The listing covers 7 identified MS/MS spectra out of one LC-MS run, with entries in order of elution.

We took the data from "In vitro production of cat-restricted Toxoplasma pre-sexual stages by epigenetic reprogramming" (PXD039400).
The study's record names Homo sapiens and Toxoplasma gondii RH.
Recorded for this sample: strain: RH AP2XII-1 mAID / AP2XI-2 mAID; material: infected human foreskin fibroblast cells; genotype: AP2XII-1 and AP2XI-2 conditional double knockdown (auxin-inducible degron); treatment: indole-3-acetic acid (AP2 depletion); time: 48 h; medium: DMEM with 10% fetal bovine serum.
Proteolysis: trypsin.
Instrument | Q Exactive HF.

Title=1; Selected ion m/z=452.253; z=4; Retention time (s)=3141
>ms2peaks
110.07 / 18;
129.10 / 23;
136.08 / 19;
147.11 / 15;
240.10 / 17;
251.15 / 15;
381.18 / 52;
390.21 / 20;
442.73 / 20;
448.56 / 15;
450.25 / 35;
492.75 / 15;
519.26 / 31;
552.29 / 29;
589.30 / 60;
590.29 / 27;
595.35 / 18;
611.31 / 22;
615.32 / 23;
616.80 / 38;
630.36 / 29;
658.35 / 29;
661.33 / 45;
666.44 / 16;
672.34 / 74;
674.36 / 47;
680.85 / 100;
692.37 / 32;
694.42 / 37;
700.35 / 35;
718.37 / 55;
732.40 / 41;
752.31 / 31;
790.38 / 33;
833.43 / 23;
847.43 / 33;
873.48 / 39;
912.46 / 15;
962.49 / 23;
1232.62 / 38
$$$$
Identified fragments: 147.11 = y1 | 732.40 = y7 | 847.43 = y8 | 680.85 = b12++ | 129.10 = y1-H2O | 589.30 = y11-NH3++ | 595.35 = b5-NH3 | 615.32 = b11-NH3++ | 672.34 = b12-NH3++ | 110.07 = imm(H)
Putative peptide: KVEVRPLHDDGNVSLK
Confidence: 0.90
Runners-up: none close
Modified residues: none | Calculated monoisotopic mass: 1804.9795 Da | Species: Toxoplasma gondii

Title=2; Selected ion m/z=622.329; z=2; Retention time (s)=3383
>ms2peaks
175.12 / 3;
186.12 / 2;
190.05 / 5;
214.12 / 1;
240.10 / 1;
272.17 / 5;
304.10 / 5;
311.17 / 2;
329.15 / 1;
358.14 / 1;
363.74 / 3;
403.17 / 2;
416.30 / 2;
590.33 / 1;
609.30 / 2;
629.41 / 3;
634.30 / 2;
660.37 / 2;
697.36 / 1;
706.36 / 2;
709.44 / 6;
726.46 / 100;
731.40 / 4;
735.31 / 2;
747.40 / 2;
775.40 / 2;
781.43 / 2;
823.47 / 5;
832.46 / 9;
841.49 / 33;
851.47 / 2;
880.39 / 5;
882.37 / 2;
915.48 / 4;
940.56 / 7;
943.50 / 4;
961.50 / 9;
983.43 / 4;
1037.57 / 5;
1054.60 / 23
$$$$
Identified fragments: 175.12 = y1 | 416.30 = y3 | 629.41 = y5 | 726.46 = y6 | 363.74 = y6++ | 841.49 = y7 | 940.56 = y8 | 1054.60 = y9 | 190.05 = b1 | 304.10 = b2 | 403.17 = b3 | 709.44 = y6-NH3 | 823.47 = y7-H2O | 1037.57 = y9-NH3 | 240.10 = b2-CH4SO | 590.33 = parent-CH4SO++ | 186.12 = NV-CO internal | 214.12 = NV internal | 311.17 = PNV internal | 329.15 = NVD internal
Putative peptide: (ac)-M(ox)NVDPNVLKR
Confidence: 0.99
Runners-up: none close
Modified residues: acetylation on the N-terminus and oxidation on M1 | Calculated monoisotopic mass: 1242.6391 Da | Species: Toxoplasma gondii

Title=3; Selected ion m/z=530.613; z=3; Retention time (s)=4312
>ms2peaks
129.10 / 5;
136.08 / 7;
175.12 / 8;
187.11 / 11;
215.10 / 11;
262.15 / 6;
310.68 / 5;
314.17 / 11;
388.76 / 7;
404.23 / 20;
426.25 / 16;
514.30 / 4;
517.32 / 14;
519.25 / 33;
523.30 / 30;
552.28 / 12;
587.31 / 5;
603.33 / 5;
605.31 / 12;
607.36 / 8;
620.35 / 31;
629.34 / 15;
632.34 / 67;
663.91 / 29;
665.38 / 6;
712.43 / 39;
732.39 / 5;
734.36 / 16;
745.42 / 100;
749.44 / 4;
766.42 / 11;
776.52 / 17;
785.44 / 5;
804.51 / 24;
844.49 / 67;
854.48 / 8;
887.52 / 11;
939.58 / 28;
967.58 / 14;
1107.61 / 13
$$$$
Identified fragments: 605.31 = y5 | 734.36 = y6 | 404.23 = b3 | 517.32 = b4 | 785.44 = b7 | 129.10 = y1-H2O | 587.31 = y5-H2O
Putative peptide: KFQLPGNAEEESIK
Confidence: 0.90
Runners-up: none close
Modified residues: none | Calculated monoisotopic mass: 1588.8097 Da | Species: Toxoplasma gondii
Apparently also in the isolation window: DVVLIDTAGR (2+, m/z 529.80): 175.12 = y1 | 215.10 = b2 | 314.17 = b3 | 519.25 = y5 | 632.34 = y6 | 745.42 = y7 | 844.49 = y8

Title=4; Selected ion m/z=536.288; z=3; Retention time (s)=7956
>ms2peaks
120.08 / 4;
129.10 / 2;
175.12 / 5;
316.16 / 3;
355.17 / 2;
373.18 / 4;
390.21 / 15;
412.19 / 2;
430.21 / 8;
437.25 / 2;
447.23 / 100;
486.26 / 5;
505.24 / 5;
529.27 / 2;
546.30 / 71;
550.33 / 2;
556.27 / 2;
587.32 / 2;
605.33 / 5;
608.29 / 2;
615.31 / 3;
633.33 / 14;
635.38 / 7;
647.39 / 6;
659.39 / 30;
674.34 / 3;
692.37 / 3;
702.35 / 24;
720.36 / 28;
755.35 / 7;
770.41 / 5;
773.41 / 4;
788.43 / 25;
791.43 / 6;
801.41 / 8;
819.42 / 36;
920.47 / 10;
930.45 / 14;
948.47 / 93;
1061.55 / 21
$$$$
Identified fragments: 175.12 = y1 | 390.21 = y4 | 447.23 = y5 | 546.30 = y6 | 659.39 = y7 | 788.43 = y8 | 486.26 = b4 | 633.33 = b5 | 720.36 = b6 | 819.42 = b7 | 948.47 = b8 | 1061.55 = b9 | 316.16 = y3-NH3 | 430.21 = y5-NH3 | 529.27 = y6-NH3 | 770.41 = y8-H2O | 355.17 = b3-H2O | 615.31 = b5-H2O | 702.35 = b6-H2O | 930.45 = b8-H2O | 605.33 = a5 | 791.43 = a7 | 920.47 = a8 | 120.08 = imm(F)
Putative peptide: KEDLFSVEIVGGGTR
Confidence: 0.99
Runners-up: none close
Modified residues: none | Calculated monoisotopic mass: 1605.8362 Da | Species: Toxoplasma gondii

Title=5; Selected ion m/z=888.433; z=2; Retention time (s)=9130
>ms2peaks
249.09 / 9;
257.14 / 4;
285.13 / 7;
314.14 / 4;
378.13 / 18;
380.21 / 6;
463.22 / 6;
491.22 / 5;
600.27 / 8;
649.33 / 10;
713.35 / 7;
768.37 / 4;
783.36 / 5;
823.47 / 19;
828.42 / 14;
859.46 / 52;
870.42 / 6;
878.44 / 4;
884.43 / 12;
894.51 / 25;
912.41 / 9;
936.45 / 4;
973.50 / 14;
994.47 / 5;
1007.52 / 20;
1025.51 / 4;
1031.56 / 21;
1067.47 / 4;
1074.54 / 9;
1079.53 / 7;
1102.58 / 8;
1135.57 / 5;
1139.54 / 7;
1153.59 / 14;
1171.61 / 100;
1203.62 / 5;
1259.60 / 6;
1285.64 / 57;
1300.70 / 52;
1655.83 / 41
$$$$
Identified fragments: 649.33 = y5 | 859.46 = y7 | 973.50 = y8 | 1074.54 = y9 | 1171.61 = y10 | 1285.64 = y11 | 249.09 = b2 | 378.13 = b3 | 491.22 = b4 | 1153.59 = y10-H2O | 314.14 = b3-CH4SO | 463.22 = a4 | 600.27 = PIMEE internal
Putative peptide: TM(ox)EINPTNPIMEELK
Confidence: 0.99
Runners-up: none close
Modified residues: oxidation on M2 | Calculated monoisotopic mass: 1774.8481 Da | Species: Toxoplasma gondii

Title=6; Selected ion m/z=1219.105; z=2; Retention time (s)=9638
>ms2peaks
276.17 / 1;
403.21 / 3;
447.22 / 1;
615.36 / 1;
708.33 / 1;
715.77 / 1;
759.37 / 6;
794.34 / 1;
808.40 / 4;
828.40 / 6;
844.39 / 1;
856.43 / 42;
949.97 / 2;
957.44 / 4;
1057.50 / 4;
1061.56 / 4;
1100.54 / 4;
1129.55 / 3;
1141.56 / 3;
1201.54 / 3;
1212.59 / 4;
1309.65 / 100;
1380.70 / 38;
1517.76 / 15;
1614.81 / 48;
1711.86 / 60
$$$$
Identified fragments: 828.40 = y6 | 957.44 = y7 | 1141.56 = y9 | 1212.59 = y10 | 1309.65 = y11 | 1380.70 = y12 | 1517.76 = y13 | 759.37 = y13++ | 1614.81 = y14 | 1711.86 = y15 | 856.43 = y15++ | 1057.50 = b9 | 447.22 = b4-H2O | 708.33 = b6-H2O | 403.21 = PPHA internal
Putative peptide: ISYTFNPPHAPAAIENTQFYR
Confidence: 0.90
Runners-up: none close
Modified residues: none | Calculated monoisotopic mass: 2436.1862 Da | Species: Toxoplasma gondii

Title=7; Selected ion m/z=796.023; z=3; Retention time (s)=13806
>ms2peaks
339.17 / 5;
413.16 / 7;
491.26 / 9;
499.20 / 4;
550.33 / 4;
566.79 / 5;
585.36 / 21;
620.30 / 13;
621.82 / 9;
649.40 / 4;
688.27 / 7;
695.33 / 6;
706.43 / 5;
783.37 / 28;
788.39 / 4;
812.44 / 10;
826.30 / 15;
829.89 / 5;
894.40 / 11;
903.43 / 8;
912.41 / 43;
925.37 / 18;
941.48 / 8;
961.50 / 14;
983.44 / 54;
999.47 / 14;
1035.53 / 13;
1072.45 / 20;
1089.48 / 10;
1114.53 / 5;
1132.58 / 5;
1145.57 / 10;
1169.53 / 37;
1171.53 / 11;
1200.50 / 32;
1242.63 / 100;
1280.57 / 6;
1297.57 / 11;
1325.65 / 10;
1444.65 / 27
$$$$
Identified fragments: 491.26 = y4 | 620.30 = y5 | 783.37 = y6 | 912.41 = y7 | 983.44 = y8 | 1169.53 = y9 | 1297.57 = y10 | 1444.65 = y11 | 1089.48 = b9 | 894.40 = y7-H2O | 1280.57 = y10-NH3 | 688.27 = b6-H2O | 826.30 = b7-NH3 | 413.16 = b7-H2O++ | 925.37 = b8-NH3 | 1072.45 = b9-NH3 | 1200.50 = b10-NH3 | 499.20 = TMEH internal
Putative peptide: QTDTMEHVFQWAEYETSQR
Confidence: 0.90
Runners-up: none close
Modified residues: none | Calculated monoisotopic mass: 2385.0332 Da | Species: Toxoplasma gondii